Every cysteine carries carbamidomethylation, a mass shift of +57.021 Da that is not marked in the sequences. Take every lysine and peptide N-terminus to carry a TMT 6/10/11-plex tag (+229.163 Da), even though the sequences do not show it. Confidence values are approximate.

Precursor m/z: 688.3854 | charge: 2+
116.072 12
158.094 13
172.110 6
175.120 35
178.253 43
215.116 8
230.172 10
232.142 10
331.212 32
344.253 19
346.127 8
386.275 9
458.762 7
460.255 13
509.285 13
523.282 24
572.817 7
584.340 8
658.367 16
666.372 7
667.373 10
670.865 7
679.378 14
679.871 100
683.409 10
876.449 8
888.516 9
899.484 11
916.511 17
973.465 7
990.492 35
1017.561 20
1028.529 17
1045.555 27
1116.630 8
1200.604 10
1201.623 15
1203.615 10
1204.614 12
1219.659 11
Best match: RNTVSEEVGR - 99%
Modified residues: only the fixed ones; Monoisotopic mass: 1374.7418 Da; Matched intensity: 70%; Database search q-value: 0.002; Protein's organism: Desulfitobacterium hafniense; Neutral mass: 1374.756 Da
Assignments:
158.094	y1-NH3
175.120	y1
215.116	y2-NH3
230.172	cleaved tag
232.142	y2
331.212	y3
346.127	int SEE
386.275	b1
458.762	b6++
460.255	y4
523.282	b7++
572.817	b8++
584.340	b3-NH3
679.378	precursor-H2O++
679.871	precursor-NH3++
683.409	b4-NH3
876.449	y8
888.516	a6
899.484	b6-NH3
916.511	b6
973.465	y9-NH3
990.492	y9
1017.561	a7
1028.529	b7-NH3
1045.555	b7

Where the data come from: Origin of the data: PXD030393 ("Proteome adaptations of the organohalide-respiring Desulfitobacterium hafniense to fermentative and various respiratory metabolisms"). The biological material was derived from Desulfitobacterium hafniense DCB-2. Conditions of this sample: strain: DCB-2; material: cells; extract: OFF-Gel peptide fraction; fraction: 07. Digested with trypsin. Mass spectrometer Orbitrap Fusion Lumos, fragmentation HCD.